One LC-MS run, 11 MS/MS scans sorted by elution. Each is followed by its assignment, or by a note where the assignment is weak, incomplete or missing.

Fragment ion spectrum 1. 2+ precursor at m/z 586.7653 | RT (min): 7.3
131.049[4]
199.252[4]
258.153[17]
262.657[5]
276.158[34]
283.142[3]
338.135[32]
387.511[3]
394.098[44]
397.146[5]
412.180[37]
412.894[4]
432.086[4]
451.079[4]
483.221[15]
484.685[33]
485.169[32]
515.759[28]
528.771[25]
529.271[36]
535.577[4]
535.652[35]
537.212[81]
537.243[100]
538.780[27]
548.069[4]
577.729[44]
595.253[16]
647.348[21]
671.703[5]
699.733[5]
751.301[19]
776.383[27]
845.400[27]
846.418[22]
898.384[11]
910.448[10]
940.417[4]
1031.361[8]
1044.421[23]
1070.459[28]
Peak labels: 276.16: y2, 397.15: b3, 647.35: y6, 776.38: y7, 845.40: y8-H3PO4, 1044.42: y9
Peptide candidates:
- KTS[Phospho]EGVTNEK [0.75]
- KT[Phospho]SEGVTNEK [0.25]

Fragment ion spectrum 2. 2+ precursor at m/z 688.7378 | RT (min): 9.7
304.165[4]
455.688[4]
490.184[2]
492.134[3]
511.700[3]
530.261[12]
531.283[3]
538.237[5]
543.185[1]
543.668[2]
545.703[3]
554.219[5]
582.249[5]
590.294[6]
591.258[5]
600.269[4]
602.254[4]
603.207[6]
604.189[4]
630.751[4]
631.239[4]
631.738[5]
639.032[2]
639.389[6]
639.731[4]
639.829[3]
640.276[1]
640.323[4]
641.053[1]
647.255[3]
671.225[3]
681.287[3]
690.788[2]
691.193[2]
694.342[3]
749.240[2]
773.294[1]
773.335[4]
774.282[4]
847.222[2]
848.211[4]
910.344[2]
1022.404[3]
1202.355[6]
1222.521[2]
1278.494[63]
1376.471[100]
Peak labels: 304.17: y2, 530.26: y4, 554.22: y8-H3PO4²⁺, 603.21: y8²⁺, 604.19: b6, 749.24: b7-H3PO4, 773.29: y5, 847.22: b7, 910.34: y6, 1202.36: b10, 1376.47: p
Peptide candidates:
- GGGS[Phospho]QHY[Phospho]PEER [0.90]
Theoretical neutral mass: 1375.4595 Da; Error: +1.1 ppm; Bond coverage: 6 of 10

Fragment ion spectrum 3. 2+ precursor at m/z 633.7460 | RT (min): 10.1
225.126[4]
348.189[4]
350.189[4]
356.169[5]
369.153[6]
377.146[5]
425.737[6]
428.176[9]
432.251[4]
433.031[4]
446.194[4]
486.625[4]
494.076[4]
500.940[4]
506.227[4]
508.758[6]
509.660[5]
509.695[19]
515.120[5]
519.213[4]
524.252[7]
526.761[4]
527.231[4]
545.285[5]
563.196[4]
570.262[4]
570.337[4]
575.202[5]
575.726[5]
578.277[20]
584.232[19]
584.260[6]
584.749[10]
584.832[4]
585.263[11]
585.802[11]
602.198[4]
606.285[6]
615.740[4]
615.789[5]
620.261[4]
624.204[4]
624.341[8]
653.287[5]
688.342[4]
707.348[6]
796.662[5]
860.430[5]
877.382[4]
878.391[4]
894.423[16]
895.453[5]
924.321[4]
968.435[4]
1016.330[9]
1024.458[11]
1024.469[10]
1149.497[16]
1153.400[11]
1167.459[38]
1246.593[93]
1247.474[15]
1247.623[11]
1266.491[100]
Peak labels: 432.25: y4, 563.20: b4-H2O, 570.26: b5-H3PO4, 584.75: p-H3PO4²⁺, 1016.33: y8, 1153.40: y9
Peptide candidates:
- LHS[Phospho]YSS[Phospho]PSTK [0.30]
- LHS[Phospho]Y[Phospho]SSPSTK [0.25]
- LHSYS[Phospho]S[Phospho]PSTK [0.10]
- LHSY[Phospho]SS[Phospho]PSTK [0.05]

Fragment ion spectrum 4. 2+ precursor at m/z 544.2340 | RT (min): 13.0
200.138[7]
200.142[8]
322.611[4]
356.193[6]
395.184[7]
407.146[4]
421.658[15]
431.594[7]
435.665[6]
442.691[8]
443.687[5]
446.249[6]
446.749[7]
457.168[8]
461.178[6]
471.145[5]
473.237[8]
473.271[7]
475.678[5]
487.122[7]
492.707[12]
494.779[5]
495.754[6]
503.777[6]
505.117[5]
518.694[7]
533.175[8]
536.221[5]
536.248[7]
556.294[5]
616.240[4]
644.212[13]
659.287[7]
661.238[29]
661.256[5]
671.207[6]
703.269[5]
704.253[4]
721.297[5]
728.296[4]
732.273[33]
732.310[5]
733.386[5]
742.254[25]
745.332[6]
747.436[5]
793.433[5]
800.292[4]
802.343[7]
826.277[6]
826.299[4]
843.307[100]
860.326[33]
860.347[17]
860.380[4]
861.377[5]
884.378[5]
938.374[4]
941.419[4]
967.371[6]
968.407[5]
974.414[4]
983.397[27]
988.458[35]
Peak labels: 200.14: a2, 322.61: y4-NH3²⁺, 356.19: b3, 421.66: y6-H2O²⁺, 487.12: int QY[Phospho]D, 533.18: y3, 644.21: y4-NH3, 661.24: y4, 732.27: y5, 843.31: y6-NH3, 860.33: y6
Peptide candidates:
- NLQAQY[Phospho]DR [0.99]
Theoretical neutral mass: 1086.4495 Da; Error: +3.6 ppm; Bond coverage: 4 of 7

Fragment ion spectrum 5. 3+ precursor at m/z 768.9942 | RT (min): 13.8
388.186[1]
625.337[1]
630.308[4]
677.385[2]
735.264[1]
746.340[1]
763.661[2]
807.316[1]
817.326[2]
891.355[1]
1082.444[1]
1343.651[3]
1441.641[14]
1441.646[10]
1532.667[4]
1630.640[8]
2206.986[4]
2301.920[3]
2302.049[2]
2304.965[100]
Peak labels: 388.19: b6²⁺, 630.31: y5, 677.39: b6-H3PO4, 807.32: y14-H3PO4²⁺, 2304.97: p
Peptide candidates:
- RPRPST[Phospho]PAEEDEDDPEQEK [0.50]
- RPRPS[Phospho]TPAEEDEDDPEQEK [0.10]

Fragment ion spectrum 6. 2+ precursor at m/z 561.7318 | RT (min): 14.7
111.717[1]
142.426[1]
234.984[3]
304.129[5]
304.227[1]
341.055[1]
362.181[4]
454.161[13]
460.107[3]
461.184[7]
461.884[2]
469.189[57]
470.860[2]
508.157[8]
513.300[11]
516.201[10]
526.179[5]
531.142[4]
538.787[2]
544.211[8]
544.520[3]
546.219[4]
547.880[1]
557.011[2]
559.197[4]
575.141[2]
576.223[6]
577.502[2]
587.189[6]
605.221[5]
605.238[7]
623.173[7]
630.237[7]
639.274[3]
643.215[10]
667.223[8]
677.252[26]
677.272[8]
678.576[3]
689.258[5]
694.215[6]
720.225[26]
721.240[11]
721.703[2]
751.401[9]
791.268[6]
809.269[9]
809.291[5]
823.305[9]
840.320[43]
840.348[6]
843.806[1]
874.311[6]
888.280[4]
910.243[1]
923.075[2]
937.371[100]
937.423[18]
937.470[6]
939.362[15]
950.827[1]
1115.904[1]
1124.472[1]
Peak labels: 469.19: y7²⁺, 623.17: int YTY[Phospho]D, 677.25: y5, 720.23: int PYTY[Phospho]D, 791.27: int PYTY[Phospho]DA, 823.31: y6-NH3, 840.32: y6, 888.28: b7-NH3, 937.37: y7
Peptide candidates:
- GQPYTY[Phospho]DAK [0.70]

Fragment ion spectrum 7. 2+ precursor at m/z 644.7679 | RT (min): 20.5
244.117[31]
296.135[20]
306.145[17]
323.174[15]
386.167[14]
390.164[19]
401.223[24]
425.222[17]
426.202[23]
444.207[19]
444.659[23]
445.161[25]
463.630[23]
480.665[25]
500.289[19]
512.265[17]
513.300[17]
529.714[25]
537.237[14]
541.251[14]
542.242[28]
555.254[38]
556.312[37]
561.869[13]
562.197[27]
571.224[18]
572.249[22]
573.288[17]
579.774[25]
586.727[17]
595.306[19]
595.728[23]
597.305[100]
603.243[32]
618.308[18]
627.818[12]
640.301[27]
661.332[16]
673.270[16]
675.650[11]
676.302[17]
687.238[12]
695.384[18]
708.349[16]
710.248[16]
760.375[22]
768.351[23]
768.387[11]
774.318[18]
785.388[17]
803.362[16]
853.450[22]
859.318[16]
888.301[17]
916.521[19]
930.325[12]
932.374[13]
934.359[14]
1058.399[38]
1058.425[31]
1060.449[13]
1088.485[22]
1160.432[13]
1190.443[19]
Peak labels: 401.22: b4, 444.21: y3, 444.66: y6²⁺, 445.16: y6²⁺ 13C, 529.71: y8²⁺, 586.73: y9-NH3²⁺, 687.24: y4, 888.30: y6, 1058.43: y8
Peptide candidates:
- VMGLSNY[Phospho]HC[Carbamidomethyl]K [0.90]
Theoretical neutral mass: 1287.5141 Da; Error: +5.5 ppm; Bond coverage: 4 of 9

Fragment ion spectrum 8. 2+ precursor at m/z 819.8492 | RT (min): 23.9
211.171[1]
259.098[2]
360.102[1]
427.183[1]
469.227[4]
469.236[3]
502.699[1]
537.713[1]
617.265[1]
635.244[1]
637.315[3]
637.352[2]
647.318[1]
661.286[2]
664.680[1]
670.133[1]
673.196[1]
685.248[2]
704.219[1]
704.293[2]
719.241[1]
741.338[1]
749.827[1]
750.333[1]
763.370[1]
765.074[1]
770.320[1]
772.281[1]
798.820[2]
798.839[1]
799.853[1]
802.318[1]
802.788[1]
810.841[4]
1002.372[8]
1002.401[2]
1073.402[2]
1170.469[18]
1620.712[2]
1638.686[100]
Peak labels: 469.23: b4, 810.84: p-H2O²⁺, 1170.47: y8, 1638.69: p
Peptide candidates:
- EPLETTC[Carbamidomethyl]FY[Phospho]RDK [0.45]
- PLEEPAPT[Phospho]YC[Carbamidomethyl]PER [0.05]

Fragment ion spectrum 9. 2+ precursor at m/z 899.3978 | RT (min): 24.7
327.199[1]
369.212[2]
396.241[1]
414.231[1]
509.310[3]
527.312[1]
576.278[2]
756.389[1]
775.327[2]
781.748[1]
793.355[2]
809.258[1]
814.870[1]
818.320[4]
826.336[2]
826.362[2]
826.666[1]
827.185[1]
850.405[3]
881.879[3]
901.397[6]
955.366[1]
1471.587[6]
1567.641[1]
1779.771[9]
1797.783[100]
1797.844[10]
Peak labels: 327.20: b3, 414.23: b4, 509.31: b5-H2O, 527.31: b5, 756.39: b7, 818.32: y6, 826.34: b14²⁺, 850.41: p-H3PO4²⁺, 955.37: y7, 1471.59: y12, 1567.64: y13-NH3, 1797.78: p
Peptide candidates:
- VNLSLNDSHY[Phospho]GQQDK [0.90]
Theoretical neutral mass: 1796.7731 Da; Error: +4.4 ppm; Bond coverage: 7 of 14

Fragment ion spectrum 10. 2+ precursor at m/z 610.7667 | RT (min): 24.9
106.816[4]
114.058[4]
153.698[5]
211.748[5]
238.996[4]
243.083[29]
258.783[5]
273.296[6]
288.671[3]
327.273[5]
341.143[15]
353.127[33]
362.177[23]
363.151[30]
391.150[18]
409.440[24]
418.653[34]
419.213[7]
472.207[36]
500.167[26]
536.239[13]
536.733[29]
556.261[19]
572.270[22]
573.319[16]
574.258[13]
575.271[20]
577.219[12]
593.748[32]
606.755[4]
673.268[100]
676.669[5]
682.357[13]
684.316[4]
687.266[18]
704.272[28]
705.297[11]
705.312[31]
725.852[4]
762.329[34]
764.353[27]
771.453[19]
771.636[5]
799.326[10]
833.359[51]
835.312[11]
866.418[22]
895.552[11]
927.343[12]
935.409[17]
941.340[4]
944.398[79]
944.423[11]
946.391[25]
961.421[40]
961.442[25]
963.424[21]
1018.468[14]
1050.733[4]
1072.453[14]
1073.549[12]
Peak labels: 243.08: b2-NH3, 536.73: y9-NH3²⁺, 574.26: y4, 705.30: y5, 762.33: y6, 833.36: y7, 944.40: y8-NH3, 961.42: y8, 1072.45: y9-NH3
Peptide candidates:
- MQQAGMALY[Phospho]K [0.99]
Theoretical neutral mass: 1219.5131 Da; Error: +4.7 ppm; Bond coverage: 5 of 9

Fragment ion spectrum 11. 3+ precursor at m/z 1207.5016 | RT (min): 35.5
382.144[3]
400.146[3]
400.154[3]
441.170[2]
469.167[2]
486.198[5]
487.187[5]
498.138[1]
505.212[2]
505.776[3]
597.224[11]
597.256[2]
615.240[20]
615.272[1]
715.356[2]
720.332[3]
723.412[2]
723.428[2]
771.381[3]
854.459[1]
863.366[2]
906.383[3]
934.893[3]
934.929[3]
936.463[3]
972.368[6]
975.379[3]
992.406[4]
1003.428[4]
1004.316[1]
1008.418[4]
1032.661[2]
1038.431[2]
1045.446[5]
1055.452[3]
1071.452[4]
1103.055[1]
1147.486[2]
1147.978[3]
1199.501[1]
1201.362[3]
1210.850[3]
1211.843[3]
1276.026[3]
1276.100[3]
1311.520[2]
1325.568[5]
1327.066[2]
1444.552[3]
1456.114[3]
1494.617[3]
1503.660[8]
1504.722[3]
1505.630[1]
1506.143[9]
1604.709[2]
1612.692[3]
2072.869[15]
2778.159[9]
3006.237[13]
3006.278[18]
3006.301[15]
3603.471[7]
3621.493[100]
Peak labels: 400.15: b5, 469.17: b6-H2O, 487.19: b6, 505.78: y10²⁺, 597.22: b7-H2O, 615.24: b7, 723.41: y7, 906.38: y17²⁺, 934.89: y18²⁺, 972.37: b10, 1008.42: y19²⁺, 1071.45: b11, 1199.50: b12, 1311.52: b13-NH3, 1494.62: y28-H2O²⁺, 2072.87: y20, 2778.16: y26, 3006.24: y28
Peptide candidates:
- [Gln->pyro-Glu]-QGSGSSQPMEVQEGYGFGSGDDPY[Phospho]SSAEPHVSGVK [0.90]
Theoretical neutral mass: 3619.4723 Da; Error: +3.0 ppm; Bond coverage: 13 of 34

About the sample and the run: Sample: Homo sapiens. Conditions of this sample: strain: HEK293T; material: cell lysate; extract: TiO2 phosphopeptide enrichment. Proteins were subjected to digestion with trypsin.